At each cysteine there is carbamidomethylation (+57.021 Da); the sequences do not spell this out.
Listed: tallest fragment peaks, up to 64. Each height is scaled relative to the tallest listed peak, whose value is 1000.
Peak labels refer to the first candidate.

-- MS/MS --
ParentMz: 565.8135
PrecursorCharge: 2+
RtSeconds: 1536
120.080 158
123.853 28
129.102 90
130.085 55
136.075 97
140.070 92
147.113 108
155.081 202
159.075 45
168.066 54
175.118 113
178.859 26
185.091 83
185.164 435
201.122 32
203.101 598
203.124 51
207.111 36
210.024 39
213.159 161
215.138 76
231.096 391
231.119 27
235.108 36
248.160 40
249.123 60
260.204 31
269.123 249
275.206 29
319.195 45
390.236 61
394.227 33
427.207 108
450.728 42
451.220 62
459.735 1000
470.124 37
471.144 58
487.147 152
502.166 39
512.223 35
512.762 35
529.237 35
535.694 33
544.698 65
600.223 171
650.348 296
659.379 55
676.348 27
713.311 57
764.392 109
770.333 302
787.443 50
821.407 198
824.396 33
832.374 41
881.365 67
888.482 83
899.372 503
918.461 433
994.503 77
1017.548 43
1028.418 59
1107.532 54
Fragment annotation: y9++ 459.735, a2 185.164, y9 918.461, y6 650.348, int(PGN) 269.123, int(PG) 155.081, y8 821.407, b2 213.159, y7 764.392, y1 147.113, Imm-Y 136.075, y1-H2O 129.102, y9-NH3++ 451.220, y4 390.236, y1-NH3 130.085, y3 319.195, y10 1017.548, y9-H2O++ 450.728, y2 248.160, int(YA) 235.108, int(YA-CO) 207.111, int(PGNPY) 529.237
Candidate: LVPGNPYAATK, 99%
Formula: C52H83N13O15; Calculated monoisotopic mass: 1129.6132 Da; Intensity explained: 48%; From protein: dTDP-D-glucose 4,6-dehydratase (rml-4, Q17556); Position in protein: 154-164; Organism: Caenorhabditis elegans; Measured neutral mass: 1129.612 Da

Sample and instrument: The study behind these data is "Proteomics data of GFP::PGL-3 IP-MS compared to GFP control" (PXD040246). The analysed material came from Caenorhabditis elegans. Proteins were subjected to digestion with trypsin. Run on Orbitrap Exploris 480, fragmented with HCD.